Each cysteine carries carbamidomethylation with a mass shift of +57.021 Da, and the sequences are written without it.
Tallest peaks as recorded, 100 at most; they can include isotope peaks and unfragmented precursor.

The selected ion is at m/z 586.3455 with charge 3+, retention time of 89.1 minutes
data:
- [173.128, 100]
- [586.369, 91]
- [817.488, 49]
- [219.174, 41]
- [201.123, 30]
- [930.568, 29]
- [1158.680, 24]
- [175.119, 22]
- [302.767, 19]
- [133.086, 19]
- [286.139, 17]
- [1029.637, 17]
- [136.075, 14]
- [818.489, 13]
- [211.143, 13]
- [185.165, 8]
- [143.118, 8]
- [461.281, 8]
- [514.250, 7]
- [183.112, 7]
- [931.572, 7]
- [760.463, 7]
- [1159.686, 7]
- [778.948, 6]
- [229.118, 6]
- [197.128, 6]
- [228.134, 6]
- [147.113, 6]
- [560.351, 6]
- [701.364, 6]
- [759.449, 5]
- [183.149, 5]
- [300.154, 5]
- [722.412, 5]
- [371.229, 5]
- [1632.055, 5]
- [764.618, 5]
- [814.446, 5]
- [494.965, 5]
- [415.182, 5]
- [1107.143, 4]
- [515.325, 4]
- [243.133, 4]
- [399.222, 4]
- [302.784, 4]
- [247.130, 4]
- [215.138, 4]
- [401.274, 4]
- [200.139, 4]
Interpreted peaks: 147.113: y1; 461.281: y4; 560.351: y5; 760.463: y7; 817.488: y8; 930.568: y9; 1029.637: y10; 515.325: y10++; 1158.680: y11; 722.412: y14++; 778.948: y15++; 201.123: b2; 183.112: b2-H2O; 173.128: a2; 215.138: internal-IQ(deam)-CO; 229.118: internal-LD; 243.133: internal-IQ(deam); 286.139: internal-LDG; 300.154: internal-GIQ(deam); 371.229: internal-IGSL; 399.222: internal-LDGI; 415.182: internal-DGIQ(deam); 818.489: y8 isotope; 931.572: y9 isotope; 1159.686: y11 isotope
Best hit: TVLDGIQ(deam)VIGSLVGTRK - almost certain, 99%
Modifications: deamidation on Q7
Formula: C77H137N21O25
Theoretical neutral mass: 1756.0094 Da
Bonds covered: 10 of 16
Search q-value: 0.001
Observed mass: 1756.015 Da

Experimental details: Protein cleavage by trypsin. Instrument: Q Exactive.